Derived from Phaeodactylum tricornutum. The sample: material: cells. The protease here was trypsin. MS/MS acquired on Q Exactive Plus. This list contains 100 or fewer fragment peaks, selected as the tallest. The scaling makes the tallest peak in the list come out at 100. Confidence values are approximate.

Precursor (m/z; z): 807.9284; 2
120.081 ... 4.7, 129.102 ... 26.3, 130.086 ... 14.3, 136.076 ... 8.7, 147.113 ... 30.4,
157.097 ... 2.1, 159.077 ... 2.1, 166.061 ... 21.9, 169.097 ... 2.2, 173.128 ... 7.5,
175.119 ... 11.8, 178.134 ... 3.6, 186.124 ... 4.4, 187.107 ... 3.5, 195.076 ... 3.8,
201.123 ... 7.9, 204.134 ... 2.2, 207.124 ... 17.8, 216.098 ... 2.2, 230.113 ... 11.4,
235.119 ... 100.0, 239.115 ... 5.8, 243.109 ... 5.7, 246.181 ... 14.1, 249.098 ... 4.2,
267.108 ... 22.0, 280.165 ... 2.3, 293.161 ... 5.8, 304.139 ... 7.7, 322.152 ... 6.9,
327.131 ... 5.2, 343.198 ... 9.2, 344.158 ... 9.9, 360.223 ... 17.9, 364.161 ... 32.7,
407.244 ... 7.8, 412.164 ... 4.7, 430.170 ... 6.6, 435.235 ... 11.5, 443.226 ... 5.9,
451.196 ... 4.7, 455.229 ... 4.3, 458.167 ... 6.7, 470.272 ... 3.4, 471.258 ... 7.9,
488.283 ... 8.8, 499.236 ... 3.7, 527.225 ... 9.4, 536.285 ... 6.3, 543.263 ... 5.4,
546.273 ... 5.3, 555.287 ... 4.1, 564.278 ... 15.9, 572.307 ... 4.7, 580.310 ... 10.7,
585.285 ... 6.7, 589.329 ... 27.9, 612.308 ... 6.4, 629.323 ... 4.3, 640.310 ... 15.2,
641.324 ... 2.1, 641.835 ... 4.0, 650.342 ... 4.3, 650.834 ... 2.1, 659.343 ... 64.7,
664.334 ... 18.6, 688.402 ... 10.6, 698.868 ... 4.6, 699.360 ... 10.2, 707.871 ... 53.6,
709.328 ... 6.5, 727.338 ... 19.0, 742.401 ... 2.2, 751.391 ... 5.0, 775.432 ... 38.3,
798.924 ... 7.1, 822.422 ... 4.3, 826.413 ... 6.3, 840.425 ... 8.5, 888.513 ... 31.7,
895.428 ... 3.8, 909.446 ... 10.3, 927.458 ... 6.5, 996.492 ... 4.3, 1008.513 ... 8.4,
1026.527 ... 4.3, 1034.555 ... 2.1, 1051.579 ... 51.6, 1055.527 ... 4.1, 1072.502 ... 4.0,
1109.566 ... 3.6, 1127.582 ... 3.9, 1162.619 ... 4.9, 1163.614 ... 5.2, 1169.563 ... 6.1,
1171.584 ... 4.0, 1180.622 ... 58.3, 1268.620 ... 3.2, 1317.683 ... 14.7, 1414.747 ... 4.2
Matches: {"ISPHEYLSVTQNVK": "99%"}
PTMs: none
Theoretical neutral mass: 1613.8413 Da
Intensity explained: 84%
Bond coverage: 13 of 13
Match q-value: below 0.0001
Neutral mass: 1613.842 Da
Ions assigned: 129.102 (y1-18); 130.086 (y1-17); 136.076 (imm Y); 147.113 (y1); 169.097 (internal SV-18); 173.128 (a2); 187.107 (internal SV); 201.123 (b2); 207.124 (internal PH-28); 230.113 (internal TQ); 235.119 (internal PH); 239.115 (internal HE-28); 243.109 (internal QN); 246.181 (y2); 249.098 (internal HE-18); 267.108 (internal HE); 280.165 (b3-18); 304.139 (internal SPH-18); 322.152 (internal SPH); 343.198 (y3-17); 344.158 (internal TQN); 360.223 (y3); 364.161 (internal PHE); 407.244 (a4); 412.164 (internal HEY-18); 430.170 (internal HEY); 435.235 (b4); 443.226 (internal VTQN); 451.196 (internal SPHE); 455.229 (b8-18^2+); 470.272 (y4-18); 471.258 (y4-17); 488.283 (y4); 527.225 (internal PHEY); 536.285 (a5); 555.287 (b10-18^2+); 564.278 (b5); 572.307 (y5-17); 589.329 (y5); 640.310 (internal PHEYL); 650.342 (y11-18^2+); 650.834 (y11-17^2+); 659.343 (y11^2+); 688.402 (y6); 698.868 (y12-18^2+); 699.360 (y12-17^2+); 707.871 (y12^2+); 709.328 (b6-18); 727.338 (b6); 751.391 (y13^2+); 775.432 (y7); 798.924 (precursor-18^2+); 822.422 (b7-18); 840.425 (b7); 888.513 (y8); 909.446 (b8-18); 927.458 (b8); 1008.513 (b9-18); 1026.527 (b9); 1034.555 (y9-17); 1051.579 (y9); 1109.566 (b10-18); 1127.582 (b10); 1162.619 (y10-18); 1163.614 (y10-18 isotope); 1180.622 (y10); 1317.683 (y11)